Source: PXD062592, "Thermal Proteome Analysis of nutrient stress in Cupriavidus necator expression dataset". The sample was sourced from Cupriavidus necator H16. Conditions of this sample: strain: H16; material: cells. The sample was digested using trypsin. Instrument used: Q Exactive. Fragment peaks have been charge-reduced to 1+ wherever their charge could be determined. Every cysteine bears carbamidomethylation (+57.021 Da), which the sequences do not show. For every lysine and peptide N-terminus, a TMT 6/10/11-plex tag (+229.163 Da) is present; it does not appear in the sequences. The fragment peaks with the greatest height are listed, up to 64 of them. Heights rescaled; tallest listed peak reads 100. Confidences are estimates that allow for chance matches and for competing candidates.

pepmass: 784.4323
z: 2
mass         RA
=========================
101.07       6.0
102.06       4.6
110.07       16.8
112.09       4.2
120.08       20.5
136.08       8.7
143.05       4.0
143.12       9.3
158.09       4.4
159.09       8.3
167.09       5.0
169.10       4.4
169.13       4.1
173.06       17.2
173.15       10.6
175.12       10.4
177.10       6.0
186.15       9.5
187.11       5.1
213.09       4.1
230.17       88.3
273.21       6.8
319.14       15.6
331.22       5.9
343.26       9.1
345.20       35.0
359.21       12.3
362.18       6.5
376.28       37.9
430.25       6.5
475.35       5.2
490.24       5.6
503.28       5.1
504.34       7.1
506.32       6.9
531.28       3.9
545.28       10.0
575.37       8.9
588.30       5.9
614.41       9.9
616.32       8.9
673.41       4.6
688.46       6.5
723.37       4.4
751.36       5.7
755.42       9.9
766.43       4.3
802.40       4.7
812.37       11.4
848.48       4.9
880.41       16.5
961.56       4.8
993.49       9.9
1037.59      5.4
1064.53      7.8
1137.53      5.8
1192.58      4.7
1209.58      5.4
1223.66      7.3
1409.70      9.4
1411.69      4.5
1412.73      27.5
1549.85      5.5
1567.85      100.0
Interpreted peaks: immonium Q = 101.07 | immonium E = 102.06 | immonium Y = 136.08 | immonium W = 159.09 | cleaved tag = 230.17 | b_1 = 345.20 | y_1 = 376.28 | a_2 = 503.28 | y_2 = 504.34 | b_2 = 531.28 | y_3 = 575.37 | b_3 = 588.30 | y_4 = 688.46 | a_4 = 723.37 | b_4 = 751.36 | b_5 = 880.41 | b_6 = 993.49 | y_7 = 1037.59 | b_7 = 1064.53 | b_8 = 1192.58 | y_8 = 1223.66 | prec = 1567.85
Ranking: {"DWGYELAQK": 0.99}
Modifications: only the fixed ones
Monoisotopic mass: 1566.8448 Da
Mass error: +3.4 ppm
Cleavages seen: 8 of 8
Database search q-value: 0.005
From protein: Isocitrate dehydrogenase [NADP] (icd1, Q0K790)
Location: 243-251
Taxon: Cupriavidus necator
Measured neutral mass: 1566.850 Da
Residues whose order the peaks leave open: none